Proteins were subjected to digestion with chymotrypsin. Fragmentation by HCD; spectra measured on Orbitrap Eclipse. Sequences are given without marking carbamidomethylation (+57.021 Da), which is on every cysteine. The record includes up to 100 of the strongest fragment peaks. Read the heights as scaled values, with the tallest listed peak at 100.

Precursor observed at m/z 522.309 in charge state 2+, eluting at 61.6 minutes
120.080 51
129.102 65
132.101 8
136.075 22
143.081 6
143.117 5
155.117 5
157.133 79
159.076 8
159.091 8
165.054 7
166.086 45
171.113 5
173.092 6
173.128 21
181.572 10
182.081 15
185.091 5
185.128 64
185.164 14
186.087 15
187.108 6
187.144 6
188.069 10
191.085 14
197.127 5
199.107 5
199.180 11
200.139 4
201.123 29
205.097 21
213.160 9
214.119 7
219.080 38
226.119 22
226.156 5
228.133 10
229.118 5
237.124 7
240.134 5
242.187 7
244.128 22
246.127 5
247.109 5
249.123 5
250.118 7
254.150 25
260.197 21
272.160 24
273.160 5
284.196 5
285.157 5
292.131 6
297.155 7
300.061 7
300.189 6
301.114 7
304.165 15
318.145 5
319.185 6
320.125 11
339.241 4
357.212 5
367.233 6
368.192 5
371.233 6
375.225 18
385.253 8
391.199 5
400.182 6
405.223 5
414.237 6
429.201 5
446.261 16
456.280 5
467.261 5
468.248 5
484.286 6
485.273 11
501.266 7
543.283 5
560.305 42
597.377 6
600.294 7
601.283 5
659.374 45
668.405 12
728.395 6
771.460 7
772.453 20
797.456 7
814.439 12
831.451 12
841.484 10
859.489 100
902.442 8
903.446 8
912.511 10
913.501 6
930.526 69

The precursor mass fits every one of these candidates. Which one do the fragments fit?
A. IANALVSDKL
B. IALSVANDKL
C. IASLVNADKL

Select C (IASLVNADKL). b and y ion matches: 7 for A, 9 for B and 12 for C.

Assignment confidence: 99%
Interpreted peaks: 132.10 (y_1), 157.13 (a_2), 159.08 (AS internal), 173.13 (SL-28 internal), 185.13 (b_2), 185.16 (LV-28 internal), 186.09 (NA internal), 201.12 (SL internal), 213.16 (LV internal), 214.12 (VN internal), 242.19 (y_2-18), 244.13 (DK internal), 254.15 (b_3-18), 260.20 (y_2), 272.16 (b_3), 285.16 (VNA internal), 300.19 (SLV internal), 301.11 (NAD internal), 357.21 (y_3-18), 367.23 (b_4-18), 375.23 (y_3), 400.18 (VNAD internal), 414.24 (SLVN internal), 446.26 (y_4), 543.28 (y_5-17), 560.31 (y_5), 659.37 (y_6), 772.45 (y_7), 841.48 (y_8-18), 859.49 (y_8), 912.51 (b_9), 913.50 (y_9-17), 930.53 (y_9)